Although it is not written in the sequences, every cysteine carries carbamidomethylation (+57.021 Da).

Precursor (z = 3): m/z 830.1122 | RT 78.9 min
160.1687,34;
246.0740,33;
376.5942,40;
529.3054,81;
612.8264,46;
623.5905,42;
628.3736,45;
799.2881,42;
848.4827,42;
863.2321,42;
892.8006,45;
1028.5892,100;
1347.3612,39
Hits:
* VVTVGWTDQDFVLPFGVVPVSAR - 0.60
Fragment ions: y5 (529.3054); y6 (628.3736); y10 (1028.5892)

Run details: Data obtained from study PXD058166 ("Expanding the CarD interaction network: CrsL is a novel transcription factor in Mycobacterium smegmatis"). The sample was taken from Mycolicibacterium smegmatis. Sample details: material: cells; genotype: wild type (untagged); time: stationary phase (24 h); medium: Middlebrook 7H9 with 0.2% glycerol and 0.05% Tween 80; extract: anti-FLAG immunoprecipitation eluate. Enzymatic digestion was performed using trypsin. Instrument: Orbitrap Fusion Lumos (fragmentation by HCD).